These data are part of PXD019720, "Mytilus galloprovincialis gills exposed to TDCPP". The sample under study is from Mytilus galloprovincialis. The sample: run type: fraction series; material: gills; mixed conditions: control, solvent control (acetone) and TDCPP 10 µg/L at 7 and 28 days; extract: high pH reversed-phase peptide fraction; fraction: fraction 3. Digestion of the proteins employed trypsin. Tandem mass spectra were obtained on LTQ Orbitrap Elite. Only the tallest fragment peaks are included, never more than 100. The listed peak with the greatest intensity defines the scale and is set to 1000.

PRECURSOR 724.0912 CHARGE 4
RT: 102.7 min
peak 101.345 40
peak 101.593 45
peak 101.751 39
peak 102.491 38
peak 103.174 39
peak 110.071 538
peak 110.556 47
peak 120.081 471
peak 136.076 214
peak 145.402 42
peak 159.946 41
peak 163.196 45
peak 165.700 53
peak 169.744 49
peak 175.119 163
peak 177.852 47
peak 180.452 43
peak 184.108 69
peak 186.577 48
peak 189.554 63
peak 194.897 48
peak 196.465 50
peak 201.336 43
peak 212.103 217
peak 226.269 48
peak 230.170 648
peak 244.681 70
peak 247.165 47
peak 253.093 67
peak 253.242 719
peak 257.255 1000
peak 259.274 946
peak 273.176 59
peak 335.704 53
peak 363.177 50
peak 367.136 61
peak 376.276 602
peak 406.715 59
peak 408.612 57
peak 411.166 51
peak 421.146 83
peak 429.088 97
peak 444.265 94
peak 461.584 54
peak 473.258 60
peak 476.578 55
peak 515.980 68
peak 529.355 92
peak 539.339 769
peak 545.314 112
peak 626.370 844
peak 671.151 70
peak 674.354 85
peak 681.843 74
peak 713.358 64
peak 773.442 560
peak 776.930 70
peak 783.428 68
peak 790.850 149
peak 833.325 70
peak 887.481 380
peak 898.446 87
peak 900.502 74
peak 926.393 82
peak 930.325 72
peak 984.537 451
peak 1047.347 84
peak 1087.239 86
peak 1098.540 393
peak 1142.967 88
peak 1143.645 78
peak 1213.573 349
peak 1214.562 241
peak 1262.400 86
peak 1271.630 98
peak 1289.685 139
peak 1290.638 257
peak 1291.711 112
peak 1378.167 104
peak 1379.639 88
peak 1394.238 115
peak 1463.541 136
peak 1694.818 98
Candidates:
  (+229.16)-RTYGFEDDHNDENSPNFSYK(+229.16), 0.90
PTMs: a TMT 6/10/11-plex tag on the N-terminus and a TMT 6/10/11-plex tag on K20 | Molecular formula: C121[13C]8H183N31[15N]2O43 | Calculated mass: 2892.3357 Da | Protein match: Reticulocalbin-3 (MGAL_10B092212B, A0A8B6GTW9) | Location: 163-182 | Precursor neutral mass: 2892.336 Da | Stretches of unproven order: R1-D7, H9-S14
Matched peaks: Imm-H = 110.071; Imm-F = 120.081; Imm-Y = 136.076; whole tag = 230.170; internal DHN = 367.136; y1+ = 376.276; y2+ = 539.339; y3+ = 626.370; y4+ = 773.442; y5+ = 887.481; y6+ = 984.537; b7+ = 1098.540; b8+ = 1213.573